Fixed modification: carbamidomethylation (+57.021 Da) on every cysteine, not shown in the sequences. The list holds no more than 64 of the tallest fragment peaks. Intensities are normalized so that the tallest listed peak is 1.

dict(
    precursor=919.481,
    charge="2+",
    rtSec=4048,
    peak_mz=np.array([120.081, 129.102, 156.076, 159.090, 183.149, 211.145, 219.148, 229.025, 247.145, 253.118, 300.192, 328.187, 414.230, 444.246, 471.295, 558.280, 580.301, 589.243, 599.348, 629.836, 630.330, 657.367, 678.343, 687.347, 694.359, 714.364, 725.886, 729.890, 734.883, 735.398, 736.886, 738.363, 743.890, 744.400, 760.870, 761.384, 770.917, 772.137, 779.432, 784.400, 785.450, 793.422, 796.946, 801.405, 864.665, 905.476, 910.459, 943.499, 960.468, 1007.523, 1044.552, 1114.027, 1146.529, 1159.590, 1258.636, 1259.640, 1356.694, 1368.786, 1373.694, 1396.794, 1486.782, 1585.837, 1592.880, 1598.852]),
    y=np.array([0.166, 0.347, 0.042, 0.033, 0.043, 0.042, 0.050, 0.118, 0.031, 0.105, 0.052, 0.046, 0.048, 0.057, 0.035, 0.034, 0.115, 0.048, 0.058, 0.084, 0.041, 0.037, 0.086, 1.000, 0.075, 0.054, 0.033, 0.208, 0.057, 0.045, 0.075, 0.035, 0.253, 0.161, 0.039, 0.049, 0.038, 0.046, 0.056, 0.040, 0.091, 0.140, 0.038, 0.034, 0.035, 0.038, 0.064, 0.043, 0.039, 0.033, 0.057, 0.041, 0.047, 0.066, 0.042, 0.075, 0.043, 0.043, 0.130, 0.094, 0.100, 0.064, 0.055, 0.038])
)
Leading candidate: KVADGKSVTGTDVDIVFS
Conf.: almost certain, 99%
Elemental formula: C80H132N20O29; Share of listed intensity explained: 53%; Backbone bonds with an ion: 9 of 17; Organism: Homo sapiens; Residues the ladder does not order: K1-D4, G5-K6, S7-V8, T9-T11, F17-S18
What each peak is:
mz,ion
687.347,b(14)(2+)
743.890,b(15)(2+)
120.081,immonium F
793.422,b(16)(2+)
1373.694,b(14)
580.301,y(5)
253.118,y(2)
1486.782,b(15)
785.450,b(8)
678.343,b(14)-18(2+)
629.836,b(13)(2+)
1159.590,b(12)
910.459,precursor-18(2+)
1585.837,b(16)
599.348,b(6)
1044.552,b(11)
734.883,b(15)-18(2+)
219.148,int VF-28
761.384,y(15)-18(2+)
414.230,b(4)
328.187,int VDI
211.145,b(2)-17
247.145,int VF

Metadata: Derived from Homo sapiens. Peptides were produced with Lys-N as the protease. Which instrument and fragmentation? Orbitrap Eclipse and HCD.